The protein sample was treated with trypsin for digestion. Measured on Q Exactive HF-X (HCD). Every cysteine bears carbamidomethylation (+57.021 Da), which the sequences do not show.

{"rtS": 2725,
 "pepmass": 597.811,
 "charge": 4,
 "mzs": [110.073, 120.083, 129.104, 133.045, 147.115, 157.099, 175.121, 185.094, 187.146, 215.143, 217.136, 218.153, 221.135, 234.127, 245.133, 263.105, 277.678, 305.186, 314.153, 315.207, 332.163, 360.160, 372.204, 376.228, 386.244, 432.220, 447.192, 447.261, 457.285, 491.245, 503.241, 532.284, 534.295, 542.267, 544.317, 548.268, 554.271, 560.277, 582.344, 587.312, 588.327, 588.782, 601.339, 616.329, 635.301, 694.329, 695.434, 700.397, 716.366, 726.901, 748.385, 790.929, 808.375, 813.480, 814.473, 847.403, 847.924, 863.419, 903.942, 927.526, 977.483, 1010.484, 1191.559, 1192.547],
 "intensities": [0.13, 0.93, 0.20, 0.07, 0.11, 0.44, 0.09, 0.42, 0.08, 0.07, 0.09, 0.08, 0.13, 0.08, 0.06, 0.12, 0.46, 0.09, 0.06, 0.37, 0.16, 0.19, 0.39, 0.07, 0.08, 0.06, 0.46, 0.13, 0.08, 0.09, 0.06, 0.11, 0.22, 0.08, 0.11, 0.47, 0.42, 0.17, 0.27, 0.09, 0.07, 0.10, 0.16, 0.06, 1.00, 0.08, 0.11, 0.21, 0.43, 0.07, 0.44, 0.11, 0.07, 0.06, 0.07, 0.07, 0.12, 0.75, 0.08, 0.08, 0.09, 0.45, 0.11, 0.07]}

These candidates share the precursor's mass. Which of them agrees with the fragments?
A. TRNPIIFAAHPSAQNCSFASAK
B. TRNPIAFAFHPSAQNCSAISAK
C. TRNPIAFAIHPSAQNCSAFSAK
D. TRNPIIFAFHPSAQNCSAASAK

D
Matched b and y ions: 7 for A, 6 for B, 6 for C and 14 for D.

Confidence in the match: confident, 99%
Matched peaks: imm H 110.07, imm F 120.08, y1-H2O 129.10, imm C(cam) 133.05, y1 147.12, y2 218.15, y3 305.19, int(AQN) 314.15, b3 372.20, y4 376.23, y5 447.26, y6 534.30, b5 582.34, y7 694.33, b6 695.43, b13²⁺ 726.90, b14²⁺ 790.93, y8 808.38, y16²⁺ 847.40, y17²⁺ 903.94, y12 1191.56
Probably co-isolated: SPFDLSGGQMR, 2+, precursor 597.79. Ions: y1 175.12, b2 185.09, b3 332.16, b4 447.19, y4 491.25, y5 548.27, b5 560.28, y6 635.30, y7 748.39, y8 863.42, y9 1010.48